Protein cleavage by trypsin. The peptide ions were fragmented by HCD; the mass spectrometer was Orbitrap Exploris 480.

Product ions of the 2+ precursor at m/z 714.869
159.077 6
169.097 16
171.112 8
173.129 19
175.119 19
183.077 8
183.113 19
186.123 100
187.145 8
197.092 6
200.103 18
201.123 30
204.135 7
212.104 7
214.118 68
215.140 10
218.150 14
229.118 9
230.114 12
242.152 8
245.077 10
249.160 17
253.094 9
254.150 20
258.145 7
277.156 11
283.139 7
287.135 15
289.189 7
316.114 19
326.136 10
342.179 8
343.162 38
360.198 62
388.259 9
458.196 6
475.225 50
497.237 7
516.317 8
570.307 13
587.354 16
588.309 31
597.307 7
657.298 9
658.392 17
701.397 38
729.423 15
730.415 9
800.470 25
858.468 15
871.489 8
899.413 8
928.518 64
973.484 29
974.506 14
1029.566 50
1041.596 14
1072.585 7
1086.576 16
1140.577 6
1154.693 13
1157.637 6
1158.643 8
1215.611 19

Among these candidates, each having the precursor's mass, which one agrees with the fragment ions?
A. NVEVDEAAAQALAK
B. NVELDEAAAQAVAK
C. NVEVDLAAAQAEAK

Candidate B: NVELDEAAAQAVAK. Counting the matched b and y ions gives 6 for A, 12 for B and 5 for C.

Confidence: 0.99
Labelled peaks:
186.123 → a2
214.118 → b2
343.162 → b3
201.123 → y2-NH3
973.484 → y10
316.114 → int. DEA
1215.611 → y12
658.392 → y7
1086.576 → y11
587.354 → y6
729.423 → y8
858.468 → y9
218.150 → y2
326.136 → b3-NH3
388.259 → y4
342.179 → int. AAAQ
516.317 → y5
197.092 → b2-NH3